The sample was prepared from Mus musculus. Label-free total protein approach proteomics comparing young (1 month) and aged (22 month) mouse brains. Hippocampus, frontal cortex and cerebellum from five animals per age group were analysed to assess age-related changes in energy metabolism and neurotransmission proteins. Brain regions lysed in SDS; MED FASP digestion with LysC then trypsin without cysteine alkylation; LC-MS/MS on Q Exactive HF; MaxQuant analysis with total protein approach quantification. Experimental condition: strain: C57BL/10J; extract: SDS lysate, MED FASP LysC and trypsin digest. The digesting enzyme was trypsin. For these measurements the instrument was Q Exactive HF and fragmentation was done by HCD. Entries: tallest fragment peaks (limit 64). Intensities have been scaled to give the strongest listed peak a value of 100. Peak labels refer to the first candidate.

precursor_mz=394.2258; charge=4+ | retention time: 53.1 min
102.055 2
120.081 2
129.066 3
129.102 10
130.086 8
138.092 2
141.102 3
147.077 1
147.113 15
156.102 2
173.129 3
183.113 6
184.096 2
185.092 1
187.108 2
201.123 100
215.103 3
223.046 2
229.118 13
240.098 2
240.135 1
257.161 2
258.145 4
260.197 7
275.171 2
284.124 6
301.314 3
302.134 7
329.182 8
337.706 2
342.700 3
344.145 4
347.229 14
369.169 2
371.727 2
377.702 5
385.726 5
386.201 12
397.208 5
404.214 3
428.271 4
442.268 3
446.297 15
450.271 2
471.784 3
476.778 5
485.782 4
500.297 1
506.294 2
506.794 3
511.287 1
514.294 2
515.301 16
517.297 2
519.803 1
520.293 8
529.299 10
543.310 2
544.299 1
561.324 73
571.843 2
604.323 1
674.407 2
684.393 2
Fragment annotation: y1 at 147.113 | y2 at 275.171 | y3 at 404.214 | y4 at 517.297 | b5^2+ at 329.182 | b6^2+ at 385.726 | b7^2+ at 442.268 | b8^2+ at 485.782 | b9^2+ at 529.299 | y1-H2O at 129.102 | y1-NH3 at 130.086 | y2-H2O at 257.161 | y2-NH3 at 258.145 | y3-H2O at 386.201 | b8-H2O^2+ at 476.778 | b9-H2O^2+ at 520.293 | imm(E) at 102.055
Interpretation: RASWRIISSIEQK
Match probability: 99%
Modified residues: none
Precursor mass error: +0.3 ppm
Backbone bonds with an ion: 8 of 12
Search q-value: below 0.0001
Source protein: 14-3-3 protein epsilon (Ywhae, P62259)
Position in protein: 57-69
Organism: Mus musculus
Measured neutral mass: 1572.874 Da